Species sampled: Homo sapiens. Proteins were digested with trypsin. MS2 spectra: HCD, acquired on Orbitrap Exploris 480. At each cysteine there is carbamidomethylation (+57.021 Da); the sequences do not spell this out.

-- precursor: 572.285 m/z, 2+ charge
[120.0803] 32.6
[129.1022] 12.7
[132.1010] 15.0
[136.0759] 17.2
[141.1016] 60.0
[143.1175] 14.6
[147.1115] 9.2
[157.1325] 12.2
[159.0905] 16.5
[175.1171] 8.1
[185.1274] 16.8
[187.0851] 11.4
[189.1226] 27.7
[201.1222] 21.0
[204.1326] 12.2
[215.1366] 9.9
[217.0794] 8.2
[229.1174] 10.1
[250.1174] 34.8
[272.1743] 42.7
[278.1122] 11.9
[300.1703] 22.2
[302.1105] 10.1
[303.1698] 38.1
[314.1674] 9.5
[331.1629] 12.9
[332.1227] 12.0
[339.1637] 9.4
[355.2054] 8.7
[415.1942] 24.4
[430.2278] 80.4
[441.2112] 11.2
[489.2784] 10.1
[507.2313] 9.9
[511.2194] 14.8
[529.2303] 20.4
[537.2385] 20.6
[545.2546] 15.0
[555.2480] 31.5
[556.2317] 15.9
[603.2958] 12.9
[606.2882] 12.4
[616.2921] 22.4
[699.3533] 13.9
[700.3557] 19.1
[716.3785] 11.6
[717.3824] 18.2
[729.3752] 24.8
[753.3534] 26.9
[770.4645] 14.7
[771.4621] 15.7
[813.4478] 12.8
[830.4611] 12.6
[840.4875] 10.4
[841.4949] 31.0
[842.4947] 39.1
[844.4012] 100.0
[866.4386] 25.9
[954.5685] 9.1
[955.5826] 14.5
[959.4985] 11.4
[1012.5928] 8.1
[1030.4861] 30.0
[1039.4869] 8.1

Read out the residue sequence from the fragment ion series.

Precursor neutral mass is 1142.555 Da (m/z 572.285, charge state 2+).

The y ladder begins at 19.018 (water plus a proton) and is read from the C-terminus:
y1 147.1115: +128.0937 = K
y2 204.1326: +57.0211 = G
y4 430.2278: +226.0952 = possibly E + P (order not shown)
y5 545.2546: +115.0268 = D
y6 616.2921: +71.0375 = A
y7 729.3752: +113.0831 = L/I
y8 844.4012: +115.0260 = D
y9 1030.4861: +186.0849 = W
Final y -> MH+: 113.08 = L/I

b ladder, starting at 1.007 for a proton, read from the N-terminus:
b2 300.1703: +299.1630 = possibly L/I + W (order not shown)
b3 415.1942: +115.0239 = D

Putting the steps together: LWDLAD<226.0952>GK. This is not a full sequence. L = Leu or Ile.

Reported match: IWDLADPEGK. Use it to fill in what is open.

226.0952 Da is PE, whose residues add up to 226.095.
The peptide's calculated mass is 1142.561 Da.

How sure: 0.99
Peak annotations:
mz,ion
147.1115,y1 +K
204.1326,y2 +G
430.2278,y4 +PE
545.2546,y5 +D
616.2921,y6 +A
729.3752,y7 +L
844.4012,y8 +D
1030.4861,y9 +W
300.1703,b2 +IW
415.1942,b3 +D
129.1022,y1-H2O
507.2313,y9-NH3^2
272.1743,a2
159.0905,immonium W